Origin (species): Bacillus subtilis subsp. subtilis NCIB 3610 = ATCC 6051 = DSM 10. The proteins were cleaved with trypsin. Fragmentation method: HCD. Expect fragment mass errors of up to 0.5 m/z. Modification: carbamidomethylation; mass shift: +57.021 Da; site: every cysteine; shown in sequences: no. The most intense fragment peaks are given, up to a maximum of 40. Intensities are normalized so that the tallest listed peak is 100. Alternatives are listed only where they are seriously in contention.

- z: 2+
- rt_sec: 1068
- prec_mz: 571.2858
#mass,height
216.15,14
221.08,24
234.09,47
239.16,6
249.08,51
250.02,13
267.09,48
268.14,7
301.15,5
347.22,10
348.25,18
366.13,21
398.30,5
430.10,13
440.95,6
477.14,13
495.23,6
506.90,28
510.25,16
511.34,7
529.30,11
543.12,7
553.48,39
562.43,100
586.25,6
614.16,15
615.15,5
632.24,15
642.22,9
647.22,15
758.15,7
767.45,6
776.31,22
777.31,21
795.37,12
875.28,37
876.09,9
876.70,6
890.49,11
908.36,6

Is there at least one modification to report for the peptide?
No, none to report.

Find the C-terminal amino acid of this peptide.
The residue is lysine (K).

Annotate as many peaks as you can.
m/z 234.09: y2 +SK
m/z 347.22: y3 +I
m/z 510.25: y4 +Y
m/z 647.22: y5 +H
m/z 776.31: y6 +E
m/z 875.28: y7 +V
m/z 506.90: y8^2 +H
m/z 267.09: b2 +EH
m/z 366.13: b3 +V
m/z 495.23: b4 +E
m/z 632.24: b5 +H
m/z 795.37: b6 +Y
m/z 398.30: b6^2
m/z 908.36: b7 +I
m/z 216.15: y2-H2O
m/z 249.08: b2-H2O
m/z 348.25: b3-H2O
m/z 477.14: b4-H2O
m/z 614.16: b5-H2O
m/z 239.16: a2
m/z 562.43: parent-H2O^2
m/z 511.34: y4 13C
m/z 615.15: b5-H2O 13C
m/z 876.09: y7 13C

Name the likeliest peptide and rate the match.
EHVEHYISK
ID confidence: firm

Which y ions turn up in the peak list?
y2, y3, y4, y5, y6, y7 and y8.

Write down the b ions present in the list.
b2, b3, b4, b5, b6 and b7.

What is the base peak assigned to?
It is parent-H2O^2 at m/z 562.43: the whole peptide after loss of water.

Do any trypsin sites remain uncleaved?
No missed sites.